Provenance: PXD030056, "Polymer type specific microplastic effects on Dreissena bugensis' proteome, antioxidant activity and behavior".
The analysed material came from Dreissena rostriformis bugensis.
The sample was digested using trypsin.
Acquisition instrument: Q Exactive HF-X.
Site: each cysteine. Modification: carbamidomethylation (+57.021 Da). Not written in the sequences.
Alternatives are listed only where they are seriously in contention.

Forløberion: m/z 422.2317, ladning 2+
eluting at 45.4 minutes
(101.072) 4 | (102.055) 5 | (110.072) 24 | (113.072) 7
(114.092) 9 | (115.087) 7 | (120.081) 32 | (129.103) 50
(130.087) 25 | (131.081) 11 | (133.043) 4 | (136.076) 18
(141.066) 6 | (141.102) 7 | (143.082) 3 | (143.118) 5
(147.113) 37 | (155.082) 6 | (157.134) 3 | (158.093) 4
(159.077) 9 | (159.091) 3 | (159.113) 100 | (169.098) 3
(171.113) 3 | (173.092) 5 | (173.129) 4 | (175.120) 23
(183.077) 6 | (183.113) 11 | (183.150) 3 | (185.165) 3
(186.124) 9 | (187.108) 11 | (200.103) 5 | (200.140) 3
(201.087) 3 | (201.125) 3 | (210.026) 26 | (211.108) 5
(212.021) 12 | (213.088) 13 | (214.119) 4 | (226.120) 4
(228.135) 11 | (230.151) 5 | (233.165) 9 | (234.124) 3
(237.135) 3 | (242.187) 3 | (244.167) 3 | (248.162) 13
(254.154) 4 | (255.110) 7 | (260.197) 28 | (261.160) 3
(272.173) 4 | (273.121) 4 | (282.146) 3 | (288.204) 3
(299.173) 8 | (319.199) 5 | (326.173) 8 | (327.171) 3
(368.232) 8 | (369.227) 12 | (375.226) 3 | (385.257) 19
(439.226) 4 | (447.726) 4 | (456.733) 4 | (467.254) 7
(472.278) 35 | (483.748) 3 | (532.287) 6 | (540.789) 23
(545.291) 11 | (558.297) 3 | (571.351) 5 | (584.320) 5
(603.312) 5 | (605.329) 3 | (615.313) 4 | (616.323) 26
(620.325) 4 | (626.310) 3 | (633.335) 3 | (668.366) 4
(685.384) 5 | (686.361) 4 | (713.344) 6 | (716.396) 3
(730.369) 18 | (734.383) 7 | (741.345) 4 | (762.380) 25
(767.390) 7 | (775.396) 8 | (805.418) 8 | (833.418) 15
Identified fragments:
imm(C(cam)): 133.043
y_1-17: 158.093
y_1: 175.120
a_2: 200.140
b_2-17: 211.108
b_2: 228.135
y_2: 272.173
b_3-17: 282.146
b_3: 299.173
y_3-17: 368.232
y_3: 385.257
y_4: 545.291
y_5: 616.323
y_6-17: 713.344
y_6: 730.369
Proposed sequence: LNACLPR
Assignment confidence: strong, 90%
Calculated mass: 842.4433 Da
Mass error: +6.6 ppm
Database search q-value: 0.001
Precursor neutral mass: 842.449 Da
Residues whose order the peaks leave open: none